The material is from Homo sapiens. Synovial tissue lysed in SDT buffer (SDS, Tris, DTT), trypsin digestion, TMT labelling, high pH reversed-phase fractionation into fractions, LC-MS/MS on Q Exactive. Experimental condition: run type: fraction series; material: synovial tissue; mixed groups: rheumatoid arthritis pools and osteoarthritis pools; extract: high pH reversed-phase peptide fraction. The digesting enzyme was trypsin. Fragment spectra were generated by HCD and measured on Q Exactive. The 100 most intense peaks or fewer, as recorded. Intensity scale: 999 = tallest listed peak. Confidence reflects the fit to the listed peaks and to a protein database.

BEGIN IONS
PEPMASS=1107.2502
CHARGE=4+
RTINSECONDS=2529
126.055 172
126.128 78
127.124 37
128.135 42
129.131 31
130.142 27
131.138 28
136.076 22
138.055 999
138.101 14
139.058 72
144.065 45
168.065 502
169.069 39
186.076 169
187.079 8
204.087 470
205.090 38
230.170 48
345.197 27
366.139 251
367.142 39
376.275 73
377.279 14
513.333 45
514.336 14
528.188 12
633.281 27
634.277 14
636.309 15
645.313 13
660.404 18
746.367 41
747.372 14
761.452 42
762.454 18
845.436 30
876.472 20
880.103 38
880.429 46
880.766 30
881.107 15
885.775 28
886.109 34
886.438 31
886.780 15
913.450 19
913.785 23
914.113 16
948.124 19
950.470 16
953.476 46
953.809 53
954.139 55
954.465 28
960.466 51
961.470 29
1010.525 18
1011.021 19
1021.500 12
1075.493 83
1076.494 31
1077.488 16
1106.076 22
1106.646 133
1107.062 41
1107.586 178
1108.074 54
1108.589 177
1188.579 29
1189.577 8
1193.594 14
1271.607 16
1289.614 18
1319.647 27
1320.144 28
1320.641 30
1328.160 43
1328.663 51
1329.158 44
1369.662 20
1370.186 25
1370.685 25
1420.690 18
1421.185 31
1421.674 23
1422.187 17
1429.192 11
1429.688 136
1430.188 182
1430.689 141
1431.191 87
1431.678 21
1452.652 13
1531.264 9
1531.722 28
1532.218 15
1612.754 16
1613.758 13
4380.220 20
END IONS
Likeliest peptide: (tmt)-DQC(cam)IVDDITYNVNDTFHK(tmt) with an N-glycan of about 1769 Da, composition not settled, taking the precursor as the M+2 isotope peak
Certainty: 0.90
Runners-up: none in contention
Measured neutral mass: 4424.972 Da
Ion assignments:
126.128 → reporter
127.124 → reporter
128.135 → reporter
129.131 → reporter
130.142 → reporter
131.138 → reporter
136.076 → Imm-Y
138.055 → HexNAc fragment oxonium
139.058 → HexNAc fragment oxonium 13C
144.065 → HexNAc fragment oxonium
168.065 → HexNAc-2H2O oxonium
169.069 → HexNAc-2H2O oxonium 13C
186.076 → HexNAc-H2O oxonium
187.079 → HexNAc-H2O oxonium 13C
204.087 → HexNAc oxonium
205.090 → HexNAc oxonium 13C
230.170 → tag ion
345.197 → b1
366.139 → HexHexNAc oxonium
367.142 → HexHexNAc oxonium 13C
376.275 → y1
377.279 → y1 13C
513.333 → y2
514.336 → y2 13C
528.188 → Hex2HexNAc oxonium
633.281 → b3
660.404 → y3
746.367 → b4
747.372 → b4 13C
761.452 → y4
762.454 → y4 13C
845.436 → b5
876.472 → y5
885.775 → Y0³⁺
886.109 → Y0³⁺ 13C
886.438 → Y0³⁺ 13C2
886.780 → Y0³⁺ 13C3
953.476 → Y1³⁺
953.809 → Y1³⁺ 13C
954.139 → Y1³⁺ 13C2
960.466 → b6
961.470 → b6 13C
1075.493 → b7
1076.494 → b7 13C
1077.488 → b7 13C2
1188.579 → b8
1189.577 → b8 13C
1271.607 → b9-H2O
1289.614 → b9
1328.160 → Y0²⁺
1328.663 → Y0²⁺ 13C
1329.158 → Y0²⁺ 13C2
1429.688 → Y1²⁺
1430.188 → Y1²⁺ 13C
1430.689 → Y1²⁺ 13C2
1431.191 → Y1²⁺ 13C3